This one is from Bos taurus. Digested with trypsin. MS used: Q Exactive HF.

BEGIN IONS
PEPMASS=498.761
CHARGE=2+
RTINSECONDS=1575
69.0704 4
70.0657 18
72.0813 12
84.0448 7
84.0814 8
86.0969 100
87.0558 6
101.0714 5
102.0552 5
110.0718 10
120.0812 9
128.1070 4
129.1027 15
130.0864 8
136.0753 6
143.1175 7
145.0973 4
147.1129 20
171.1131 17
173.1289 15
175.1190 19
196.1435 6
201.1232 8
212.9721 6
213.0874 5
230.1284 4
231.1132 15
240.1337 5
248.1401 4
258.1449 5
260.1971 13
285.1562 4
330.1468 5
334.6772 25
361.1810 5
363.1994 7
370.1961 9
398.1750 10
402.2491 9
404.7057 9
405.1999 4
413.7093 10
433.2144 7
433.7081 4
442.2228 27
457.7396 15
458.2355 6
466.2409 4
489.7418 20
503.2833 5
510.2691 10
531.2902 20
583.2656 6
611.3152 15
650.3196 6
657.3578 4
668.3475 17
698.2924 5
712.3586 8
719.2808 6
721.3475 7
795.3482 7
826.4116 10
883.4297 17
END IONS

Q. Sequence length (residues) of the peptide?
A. 9 residues long.

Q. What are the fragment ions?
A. 175.1190 -> y1; 363.1994 -> y3; 510.2691 -> y4; 611.3152 -> y5; 712.3586 -> y6; 826.4116 -> y7; 413.7093 -> y7²⁺; 883.4297 -> y8; 442.2228 -> y8²⁺; 171.1131 -> b2; 285.1562 -> b3; 721.3475 -> b7; 404.7057 -> y7-H2O²⁺; 433.2144 -> y8-H2O²⁺; 433.7081 -> y8-NH3²⁺; 143.1175 -> a2; 86.0969 -> imm L/I; 87.0558 -> imm N; 120.0812 -> imm F

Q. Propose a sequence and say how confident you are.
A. IGNTTFSTR
Estimated confidence: secure
Alternative assignments: none close

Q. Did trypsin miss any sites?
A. No missed cleavages.

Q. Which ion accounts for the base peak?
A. The peak at m/z 86.0969 is the ion imm L/I, which here means the immonium ion of leucine or isoleucine.